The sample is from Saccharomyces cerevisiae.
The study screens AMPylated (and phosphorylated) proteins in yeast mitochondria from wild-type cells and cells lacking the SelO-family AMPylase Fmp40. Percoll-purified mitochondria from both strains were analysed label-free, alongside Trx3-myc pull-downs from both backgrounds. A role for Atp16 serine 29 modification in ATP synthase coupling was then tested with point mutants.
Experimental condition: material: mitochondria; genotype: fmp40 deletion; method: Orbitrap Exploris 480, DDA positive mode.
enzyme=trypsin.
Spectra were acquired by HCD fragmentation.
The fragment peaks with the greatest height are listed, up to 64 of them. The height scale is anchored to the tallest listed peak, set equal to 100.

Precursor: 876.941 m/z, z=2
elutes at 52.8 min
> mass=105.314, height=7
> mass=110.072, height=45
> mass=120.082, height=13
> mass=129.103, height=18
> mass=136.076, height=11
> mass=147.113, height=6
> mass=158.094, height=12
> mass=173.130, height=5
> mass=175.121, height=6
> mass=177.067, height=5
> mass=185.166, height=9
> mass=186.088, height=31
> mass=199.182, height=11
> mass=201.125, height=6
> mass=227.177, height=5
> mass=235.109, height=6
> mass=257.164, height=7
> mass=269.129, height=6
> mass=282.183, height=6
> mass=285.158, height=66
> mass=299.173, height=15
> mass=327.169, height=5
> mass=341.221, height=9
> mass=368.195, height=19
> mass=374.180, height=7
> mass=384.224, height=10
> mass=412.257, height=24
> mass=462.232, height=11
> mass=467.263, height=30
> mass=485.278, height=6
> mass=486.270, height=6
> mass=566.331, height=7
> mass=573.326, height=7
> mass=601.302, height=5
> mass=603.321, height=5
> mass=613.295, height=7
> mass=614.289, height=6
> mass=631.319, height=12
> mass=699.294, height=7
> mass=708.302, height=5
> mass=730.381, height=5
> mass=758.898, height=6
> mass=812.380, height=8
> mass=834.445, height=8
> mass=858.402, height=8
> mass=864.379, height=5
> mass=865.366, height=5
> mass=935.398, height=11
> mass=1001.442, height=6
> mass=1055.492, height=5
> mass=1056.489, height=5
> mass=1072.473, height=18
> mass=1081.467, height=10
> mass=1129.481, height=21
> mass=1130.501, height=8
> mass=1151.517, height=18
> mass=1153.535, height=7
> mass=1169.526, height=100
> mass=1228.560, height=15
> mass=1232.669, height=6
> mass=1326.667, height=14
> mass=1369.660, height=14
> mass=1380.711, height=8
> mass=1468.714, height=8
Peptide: LINAIVGHAGDGNFHAF
Confidence: 90%
Close rivals: none
Modified residues: none
Share of listed intensity explained: 26%
Organism: Saccharomyces cerevisiae
Cleavage: one end was not made by the enzyme
Interpreted peaks: y3 = 374.180, y8 = 864.379, y9 = 935.398, y10 = 1072.473, y11 = 1129.481, y12 = 1228.560, b2 = 227.177, b3 = 341.221, b4 = 412.257, b13 = 1232.669, b15++ = 758.898, a2 = 199.182, internal-INA = 299.173, imm H = 110.072, imm F = 120.082